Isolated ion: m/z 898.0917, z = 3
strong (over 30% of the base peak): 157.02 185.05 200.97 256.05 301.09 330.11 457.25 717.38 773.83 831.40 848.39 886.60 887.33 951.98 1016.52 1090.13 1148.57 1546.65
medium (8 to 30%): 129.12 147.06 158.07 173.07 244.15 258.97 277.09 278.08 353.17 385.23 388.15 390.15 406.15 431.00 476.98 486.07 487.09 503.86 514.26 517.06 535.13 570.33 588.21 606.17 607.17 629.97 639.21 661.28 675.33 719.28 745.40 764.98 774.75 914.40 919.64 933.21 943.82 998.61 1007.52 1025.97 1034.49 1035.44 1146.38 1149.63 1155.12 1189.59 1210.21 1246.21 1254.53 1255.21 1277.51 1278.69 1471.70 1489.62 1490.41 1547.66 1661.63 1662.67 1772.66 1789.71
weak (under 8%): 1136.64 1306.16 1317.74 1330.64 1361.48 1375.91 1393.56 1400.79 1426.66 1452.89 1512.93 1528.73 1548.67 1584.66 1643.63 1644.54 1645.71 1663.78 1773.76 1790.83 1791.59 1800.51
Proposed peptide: ALAEEFEIQDGPDENGEMFLRPGK
Confidence in the match: near certain
Mods: none
Monoisotopic mass: 2691.2486 Da
Intensity explained: 57%
Cleavages seen: 19 of 23
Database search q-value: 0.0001
Measured neutral mass: 2691.253 Da
Order taken from the database: A1-L2, P12-D13, G16-E17, P22-G23
Peak labels: y_1 +K at 147.06; y_3 +PG at 301.09; y_4 +R at 457.25; y_5 +L at 570.33; y_6 +F at 717.38; y_7 +M at 848.39; y_9 +GE at 1034.49; y_10 +N at 1148.57; y_11 +E at 1277.51; y_11²⁺ at 639.21; y_13 +PD at 1489.62; y_13²⁺ at 745.40; y_14 +G at 1546.65; y_14²⁺ at 773.83; y_15 +D at 1661.63; y_15²⁺ at 831.40; y_16 +Q at 1789.71; y_17²⁺ +I at 951.98; y_18²⁺ +E at 1016.52; y_19²⁺ +F at 1090.13; y_22²⁺ +AEE at 1254.53; b_2 +AL at 185.05; b_3 +A at 256.05; b_4 +E at 385.23; b_5 +E at 514.26; b_6 +F at 661.28; b_10 at 1146.38; y_14-H2O at 1528.73; y_14-H2O²⁺ at 764.98; y_15-H2O at 1643.63; y_18-H2O²⁺ at 1007.52; y_21-H2O²⁺ at 1210.21; a_2 at 157.02; y_9 M+1 at 1035.44; y_10 M+1 at 1149.63; y_11 M+1 at 1278.69; y_14 M+1 at 1547.66; y_15-H2O M+1 at 1644.54; y_15 M+1 at 1662.67; y_16 M+1 at 1790.83

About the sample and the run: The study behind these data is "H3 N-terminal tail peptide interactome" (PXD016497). The sample analysed here came from Xenopus laevis. Conditions of this sample: material: egg extract; extract: biotinylated H3.3 N-terminal tail peptide pull-down, streptavidin beads. Proteins were subjected to digestion with trypsin. MS/MS on Orbitrap Fusion, fragmentation by HCD. Expect fragment mass errors of up to 0.5 m/z.